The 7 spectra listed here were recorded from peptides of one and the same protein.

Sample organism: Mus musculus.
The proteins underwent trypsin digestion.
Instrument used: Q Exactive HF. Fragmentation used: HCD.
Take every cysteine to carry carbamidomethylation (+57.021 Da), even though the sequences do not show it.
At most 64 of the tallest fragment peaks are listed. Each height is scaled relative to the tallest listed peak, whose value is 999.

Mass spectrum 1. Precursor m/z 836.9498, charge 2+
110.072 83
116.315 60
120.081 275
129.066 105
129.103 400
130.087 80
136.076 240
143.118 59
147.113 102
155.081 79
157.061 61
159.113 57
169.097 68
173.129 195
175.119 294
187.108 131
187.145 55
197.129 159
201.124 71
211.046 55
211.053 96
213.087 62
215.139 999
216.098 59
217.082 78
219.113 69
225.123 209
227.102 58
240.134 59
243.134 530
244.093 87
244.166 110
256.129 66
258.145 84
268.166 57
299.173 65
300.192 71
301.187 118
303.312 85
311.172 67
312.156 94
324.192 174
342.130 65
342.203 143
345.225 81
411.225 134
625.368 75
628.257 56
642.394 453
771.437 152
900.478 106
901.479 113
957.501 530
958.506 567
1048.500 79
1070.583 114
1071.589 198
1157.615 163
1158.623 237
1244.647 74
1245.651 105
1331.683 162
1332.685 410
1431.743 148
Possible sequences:
* EIVSSSLGEEPLSGLR (90%)
Labelled peaks: 159.11 [internal VS-CO], 169.10 [internal VS-H2O], 173.13 [internal SL-CO], 175.12 [y1], 187.11 [internal VS], 201.12 [internal SL], 215.14 [a2], 225.12 [b2-H2O], 227.10 [internal EP], 240.13 [internal SLG-H2O], 243.13 [b2], 258.15 [internal SLG], 300.19 [internal IVS], 324.19 [b3-H2O], 342.20 [b3], 345.23 [y3], 411.23 [b4-H2O], 625.37 [y6-NH3], 642.39 [y6], 771.44 [y7], 900.48 [y8], 901.48 [y8 isotope], 957.50 [y9], 958.51 [y9 isotope], 1070.58 [y10], 1157.62 [y11], 1244.65 [y12], 1245.65 [y12 isotope], 1331.68 [y13]

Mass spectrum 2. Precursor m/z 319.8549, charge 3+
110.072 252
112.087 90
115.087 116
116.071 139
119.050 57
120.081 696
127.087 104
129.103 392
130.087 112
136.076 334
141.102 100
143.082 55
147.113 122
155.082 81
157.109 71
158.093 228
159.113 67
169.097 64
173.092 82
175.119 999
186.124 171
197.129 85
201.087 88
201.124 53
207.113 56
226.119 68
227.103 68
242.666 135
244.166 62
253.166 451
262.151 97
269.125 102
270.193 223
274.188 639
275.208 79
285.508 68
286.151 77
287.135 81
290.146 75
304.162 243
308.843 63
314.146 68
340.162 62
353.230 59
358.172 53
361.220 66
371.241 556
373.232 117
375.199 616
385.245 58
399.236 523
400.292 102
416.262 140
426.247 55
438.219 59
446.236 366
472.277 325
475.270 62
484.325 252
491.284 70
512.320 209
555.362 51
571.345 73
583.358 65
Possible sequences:
* LREIAAER (99%)
Labelled peaks: 112.09 [immonium R-NH3], 115.09 [internal AA-CO], 127.09 [b2-NH3^2], 143.08 [internal AA], 157.11 [y1-H2O], 158.09 [y1-NH3], 173.09 [internal AE-CO], 175.12 [y1], 201.09 [internal AE], 253.17 [b2-NH3], 270.19 [b2], 286.15 [y2-H2O], 287.14 [y2-NH3], 304.16 [y2], 358.17 [y3-NH3], 371.24 [a3], 375.20 [y3], 399.24 [b3], 446.24 [y4], 484.33 [a4], 512.32 [b4], 555.36 [a5], 583.36 [b5]

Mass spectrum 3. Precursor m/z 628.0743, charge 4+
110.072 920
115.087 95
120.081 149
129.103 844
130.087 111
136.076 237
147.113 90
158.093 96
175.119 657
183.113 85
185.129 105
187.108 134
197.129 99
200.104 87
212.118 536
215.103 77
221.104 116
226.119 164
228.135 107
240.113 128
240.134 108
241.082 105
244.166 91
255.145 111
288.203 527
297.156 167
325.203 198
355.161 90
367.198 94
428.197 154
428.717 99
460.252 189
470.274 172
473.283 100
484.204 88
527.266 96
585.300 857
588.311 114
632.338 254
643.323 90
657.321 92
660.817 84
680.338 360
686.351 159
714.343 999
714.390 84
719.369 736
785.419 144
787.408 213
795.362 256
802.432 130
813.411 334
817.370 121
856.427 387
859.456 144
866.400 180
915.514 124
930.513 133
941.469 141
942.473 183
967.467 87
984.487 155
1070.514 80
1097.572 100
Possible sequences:
* RALEDEVQEKDVLQHSNTELR (99%)
Labelled peaks: 110.07 [immonium H], 158.09 [y1-NH3], 175.12 [y1], 185.13 [internal AL], 187.11 [internal DV-CO], 215.10 [internal DV], 228.14 [internal VQ], 288.20 [y2], 428.72 [y7^2], 470.27 [b4], 585.30 [b5], 632.34 [y5], 657.32 [b11^2], 686.35 [a6], 714.34 [b6], 719.37 [y6], 785.42 [a7], 813.41 [b7], 856.43 [y7], 941.47 [b8], 967.47 [y8-NH3], 984.49 [y8], 1070.51 [b9], 1097.57 [y9]
Another precursor seems to contribute: SKPGAAMVEM(ox)ADGYAVDR, 3+, precursor 628.63. Ions: 460.25 [y4], 643.32 [b7], 680.34 [y6], 795.36 [y7], 866.40 [y8]

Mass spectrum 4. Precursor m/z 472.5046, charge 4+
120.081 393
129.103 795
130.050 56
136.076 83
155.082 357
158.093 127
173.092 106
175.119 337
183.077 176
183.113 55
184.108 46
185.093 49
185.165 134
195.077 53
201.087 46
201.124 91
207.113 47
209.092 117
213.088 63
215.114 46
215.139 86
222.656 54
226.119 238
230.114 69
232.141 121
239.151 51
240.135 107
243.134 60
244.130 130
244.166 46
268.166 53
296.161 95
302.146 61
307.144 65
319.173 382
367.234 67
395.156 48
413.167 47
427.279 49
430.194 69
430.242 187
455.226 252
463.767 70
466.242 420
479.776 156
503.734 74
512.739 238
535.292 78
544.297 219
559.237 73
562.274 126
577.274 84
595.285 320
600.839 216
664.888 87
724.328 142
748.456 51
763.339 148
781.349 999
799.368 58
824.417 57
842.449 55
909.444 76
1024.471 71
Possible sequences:
* EAETQKLEVTNAELRR (99%)
Labelled peaks: 158.09 [y1-NH3], 173.09 [a2], 175.12 [y1], 183.08 [b2-H2O], 201.09 [b2], 222.66 [y3^2], 413.17 [b4-H2O], 427.28 [y3-NH3], 430.19 [internal AETQ], 430.24 [y7^2], 479.78 [y8^2], 535.29 [y9-H2O^2], 544.30 [y9^2], 559.24 [b5], 600.84 [y10^2], 664.89 [y11^2], 842.45 [y7-NH3]

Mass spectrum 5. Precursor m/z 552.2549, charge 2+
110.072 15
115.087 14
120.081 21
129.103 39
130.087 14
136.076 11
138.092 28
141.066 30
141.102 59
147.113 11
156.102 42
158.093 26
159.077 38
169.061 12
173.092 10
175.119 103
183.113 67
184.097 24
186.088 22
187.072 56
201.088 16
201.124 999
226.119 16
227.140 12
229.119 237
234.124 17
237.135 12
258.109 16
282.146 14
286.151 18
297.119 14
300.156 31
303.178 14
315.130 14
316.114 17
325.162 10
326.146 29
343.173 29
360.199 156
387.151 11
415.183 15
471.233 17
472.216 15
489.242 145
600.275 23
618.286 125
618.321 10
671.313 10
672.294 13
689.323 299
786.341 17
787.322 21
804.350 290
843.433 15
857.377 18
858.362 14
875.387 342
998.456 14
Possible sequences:
* DLADAEEGQR (99%)
Labelled peaks: 158.09 [y1-NH3], 159.08 [internal AD-CO], 173.09 [internal AE-CO], 175.12 [y1], 186.09 [internal GQ], 187.07 [internal AD], 201.09 [internal AE], 201.12 [a2], 229.12 [b2], 258.11 [internal ADA], 282.15 [b3-H2O], 286.15 [y2-NH3], 297.12 [internal EGQ-H2O], 300.16 [b3], 303.18 [y2], 315.13 [internal EGQ], 316.11 [internal DAE], 343.17 [y3-NH3], 360.20 [y3], 387.15 [internal ADAE], 415.18 [b4], 471.23 [y4-H2O], 472.22 [y4-NH3], 489.24 [y4], 600.28 [y5-H2O], 618.29 [y5], 671.31 [y6-H2O], 672.29 [y6-NH3], 689.32 [y6], 786.34 [y7-H2O], 787.32 [y7-NH3], 804.35 [y7], 857.38 [y8-H2O], 858.36 [y8-NH3], 875.39 [y8]

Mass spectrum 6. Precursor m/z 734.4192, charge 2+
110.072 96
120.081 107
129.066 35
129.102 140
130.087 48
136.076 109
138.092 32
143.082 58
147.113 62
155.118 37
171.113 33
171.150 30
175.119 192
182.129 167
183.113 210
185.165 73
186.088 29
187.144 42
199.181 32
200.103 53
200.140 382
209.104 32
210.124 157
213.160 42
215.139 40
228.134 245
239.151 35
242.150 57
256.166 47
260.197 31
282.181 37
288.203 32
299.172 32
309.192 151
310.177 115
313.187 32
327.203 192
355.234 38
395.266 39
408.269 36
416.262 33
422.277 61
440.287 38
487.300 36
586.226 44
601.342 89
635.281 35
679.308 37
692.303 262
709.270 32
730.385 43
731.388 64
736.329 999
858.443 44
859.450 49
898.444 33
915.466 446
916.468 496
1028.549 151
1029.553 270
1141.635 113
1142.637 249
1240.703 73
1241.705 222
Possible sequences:
* QVVLLGQENAQLR (99%)
Labelled peaks: 175.12 [y1], 200.14 [a2], 210.12 [b2-H2O], 228.13 [b2], 288.20 [y2], 299.17 [internal LGQ], 309.19 [b3-H2O], 310.18 [b3-NH3], 313.19 [internal AQL], 327.20 [b3], 416.26 [y3], 422.28 [b4-H2O], 440.29 [b4], 487.30 [y4], 601.34 [y5], 730.39 [y6], 858.44 [y7], 898.44 [y8-NH3], 915.47 [y8], 916.47 [y8 isotope], 1028.55 [y9], 1141.64 [y10], 1240.70 [y11]

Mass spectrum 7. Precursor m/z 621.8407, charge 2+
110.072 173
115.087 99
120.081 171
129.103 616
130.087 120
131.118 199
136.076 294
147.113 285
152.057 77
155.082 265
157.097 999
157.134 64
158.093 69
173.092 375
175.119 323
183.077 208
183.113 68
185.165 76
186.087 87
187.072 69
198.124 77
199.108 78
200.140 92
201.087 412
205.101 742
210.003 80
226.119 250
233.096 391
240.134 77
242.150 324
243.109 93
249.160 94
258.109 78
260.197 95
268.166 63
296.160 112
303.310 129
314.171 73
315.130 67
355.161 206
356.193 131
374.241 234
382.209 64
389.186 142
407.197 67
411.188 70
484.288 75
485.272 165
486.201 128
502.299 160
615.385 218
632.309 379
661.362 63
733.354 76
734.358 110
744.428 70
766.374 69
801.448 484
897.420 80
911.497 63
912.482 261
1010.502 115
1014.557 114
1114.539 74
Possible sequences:
* EALQGEIQNLK (99%)
Labelled peaks: 129.10 [y1-H2O], 130.09 [y1-NH3], 147.11 [y1], 173.09 [a2], 183.08 [b2-H2O], 201.09 [b2], 260.20 [y2], 296.16 [b3-H2O], 314.17 [b3], 315.13 [internal QGE], 356.19 [internal IQN], 374.24 [y3], 484.29 [y4-H2O], 485.27 [y4-NH3], 502.30 [y4], 615.39 [y5], 744.43 [y6], 801.45 [y7], 911.50 [y8-H2O], 912.48 [y8-NH3]

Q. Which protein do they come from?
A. Ciliary rootlet coiled-coil protein 2 (Crocc2, F6XLV1).